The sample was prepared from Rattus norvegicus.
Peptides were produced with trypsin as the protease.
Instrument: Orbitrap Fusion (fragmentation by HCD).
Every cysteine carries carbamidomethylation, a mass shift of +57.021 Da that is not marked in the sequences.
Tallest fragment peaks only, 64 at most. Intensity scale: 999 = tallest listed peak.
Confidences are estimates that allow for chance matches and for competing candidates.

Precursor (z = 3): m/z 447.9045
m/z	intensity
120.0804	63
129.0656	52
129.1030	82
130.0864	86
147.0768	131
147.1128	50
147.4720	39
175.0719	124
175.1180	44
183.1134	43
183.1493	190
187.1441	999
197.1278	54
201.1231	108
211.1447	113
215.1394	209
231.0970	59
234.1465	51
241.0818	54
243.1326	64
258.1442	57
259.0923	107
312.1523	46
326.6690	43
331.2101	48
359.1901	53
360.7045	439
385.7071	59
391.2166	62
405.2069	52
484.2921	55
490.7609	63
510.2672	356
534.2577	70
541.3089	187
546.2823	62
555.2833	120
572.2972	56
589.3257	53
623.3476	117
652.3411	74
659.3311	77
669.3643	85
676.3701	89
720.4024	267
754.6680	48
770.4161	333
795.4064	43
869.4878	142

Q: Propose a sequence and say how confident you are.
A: TLEEVTQGHSLK - 0.99

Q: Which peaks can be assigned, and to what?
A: y1-H2O+ (129.1030); y1-NH3+ (130.0864); y1+ (147.1128); int(VT-H2O) (183.1134); a2+ (187.1441); b2-H2O+ (197.1278); int(VT) (201.1231); b2+ (215.1394); int(EE-CO) (231.0970); int(EE-H2O) (241.0818); int(LE) (243.1326); int(EE) (259.0923); y6-NH3++ (326.6690); y7++ (385.7071); y4+ (484.2921); y9-H2O++ (490.7609); y5+ (541.3089); y10-H2O++ (555.2833); b5+ (572.2972); y6-NH3+ (652.3411); y6+ (669.3643); y7+ (770.4161); y8+ (869.4878)

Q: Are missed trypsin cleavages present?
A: Count: 0.

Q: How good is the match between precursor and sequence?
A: Calculated m/z: 447.9051; error: -1.4 ppm.